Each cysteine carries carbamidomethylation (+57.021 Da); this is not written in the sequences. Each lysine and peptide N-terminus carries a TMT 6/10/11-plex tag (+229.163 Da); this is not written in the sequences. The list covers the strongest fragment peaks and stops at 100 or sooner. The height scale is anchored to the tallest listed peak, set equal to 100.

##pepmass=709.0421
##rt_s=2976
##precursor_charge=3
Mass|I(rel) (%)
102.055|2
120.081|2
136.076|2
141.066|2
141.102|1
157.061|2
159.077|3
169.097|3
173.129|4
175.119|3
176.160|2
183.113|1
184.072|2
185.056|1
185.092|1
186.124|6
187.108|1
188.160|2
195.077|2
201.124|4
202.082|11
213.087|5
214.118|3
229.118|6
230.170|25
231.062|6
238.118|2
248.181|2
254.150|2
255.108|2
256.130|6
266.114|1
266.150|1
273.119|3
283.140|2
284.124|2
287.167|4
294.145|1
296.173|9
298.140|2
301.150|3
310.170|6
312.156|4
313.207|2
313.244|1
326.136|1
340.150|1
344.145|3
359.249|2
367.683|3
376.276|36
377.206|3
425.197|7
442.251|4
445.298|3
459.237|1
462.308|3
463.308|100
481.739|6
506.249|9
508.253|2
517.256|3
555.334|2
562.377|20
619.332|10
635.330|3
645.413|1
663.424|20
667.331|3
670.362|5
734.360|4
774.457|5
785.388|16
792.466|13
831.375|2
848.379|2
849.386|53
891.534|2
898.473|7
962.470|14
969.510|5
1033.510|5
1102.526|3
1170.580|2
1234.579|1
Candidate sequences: {"M[Oxidation]EIDDLASNVETVSK": "99%"}
Monoisotopic mass: 2124.1026 Da
Error: +0.9 ppm
Share of listed intensity explained: 81%
Cleavages seen: 13 of 14
Protein's organism: Mus musculus
Order not shown by the fragments: S8-N9
Annotated peaks: 463.308: y2, 849.386: b5, 376.276: y1, 230.170: intact tag, 562.377: y3, 663.424: y4, 785.388: b5-CH4SO, 962.470: b6, 792.466: y5, 202.082: internal-SN, 619.332: b3, 506.249: b2, 898.473: b6-CH4SO, 186.124: internal-NV-CO, 229.118: internal-ID, 231.062: internal-DD, 774.457: y5-H2O, 969.510: b7-CH4SO, 670.362: b4-CH4SO, 1033.510: b7, 442.251: b2-CH4SO, 201.124: internal-TV, 734.360: b4, 173.129: internal-TV-CO, 445.298: y2-H2O, 377.206: b1, 301.150: internal-SNV, 214.118: internal-NV, 159.077: internal-AS, 273.119: internal-ASN, 169.097: internal-VS-H2O, 344.145: internal-IDD, 1102.526: b8-H2O, 255.108: internal-ASN-H2O, 102.055: immonium E, 831.375: b5-H2O, 184.072: internal-SN-H2O, 891.534: y6, 283.140: internal-SNV-H2O, 359.249: y1-NH3, 555.334: b3-CH4SO, 141.066: internal-AS-H2O, 1170.580: b9-CH4SO, 183.113: internal-TV-H2O, 187.108: internal-VS, 1234.579: b9, 645.413: y4-H2O

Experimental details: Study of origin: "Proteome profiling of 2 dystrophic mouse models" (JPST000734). In terms of species, the sample is from Mus musculus. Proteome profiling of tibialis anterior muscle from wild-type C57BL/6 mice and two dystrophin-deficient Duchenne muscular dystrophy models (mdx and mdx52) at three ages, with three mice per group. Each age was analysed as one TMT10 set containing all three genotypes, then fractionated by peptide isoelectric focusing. Recorded for this sample: strain: C57BL/6 background; material: tibialis anterior muscle; health: mixed: healthy and Duchenne muscular dystrophy models; time: 80 weeks of age; multiplexed genotypes: wild type, mdx, mdx52 (3 mice each); fraction: IEF fraction 10. The digest was prepared with trypsin. Which instrument and fragmentation? Q Exactive and HCD.